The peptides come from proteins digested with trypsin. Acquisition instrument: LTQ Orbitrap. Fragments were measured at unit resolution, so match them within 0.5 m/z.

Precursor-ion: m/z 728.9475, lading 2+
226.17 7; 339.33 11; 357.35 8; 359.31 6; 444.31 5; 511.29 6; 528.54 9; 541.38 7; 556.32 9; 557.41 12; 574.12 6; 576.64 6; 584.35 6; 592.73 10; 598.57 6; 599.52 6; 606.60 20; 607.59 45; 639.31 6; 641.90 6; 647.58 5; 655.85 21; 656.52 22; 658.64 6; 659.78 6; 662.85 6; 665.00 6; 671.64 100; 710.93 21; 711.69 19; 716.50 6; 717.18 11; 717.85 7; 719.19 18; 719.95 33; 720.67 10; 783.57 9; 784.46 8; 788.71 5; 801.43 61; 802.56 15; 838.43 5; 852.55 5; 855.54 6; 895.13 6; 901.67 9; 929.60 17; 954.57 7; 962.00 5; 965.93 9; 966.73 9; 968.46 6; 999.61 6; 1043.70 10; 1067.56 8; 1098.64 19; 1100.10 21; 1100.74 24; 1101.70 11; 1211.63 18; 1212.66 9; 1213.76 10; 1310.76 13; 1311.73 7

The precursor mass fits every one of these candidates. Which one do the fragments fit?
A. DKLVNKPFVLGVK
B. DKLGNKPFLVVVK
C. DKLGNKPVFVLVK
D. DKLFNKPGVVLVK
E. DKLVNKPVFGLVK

C, which is DKLGNKPVFVLVK.

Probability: 99%
Fragment matches:
359.31,y3
801.43,y7
929.60,y8
1043.70,y9
1100.74,y10
1213.76,y11
607.59,y11++
671.64,y12++
357.35,b3
852.55,b8
999.61,b9
1098.64,b10
1211.63,b11
606.60,b11++
1310.76,b12
655.85,b12++
226.17,b2-H2O
339.33,b3-H2O
511.29,b5-NH3
639.31,b6-NH3
719.95,prec-H2O++
802.56,y7 13C
1101.70,y10 13C
1212.66,b11 13C
1311.73,b12 13C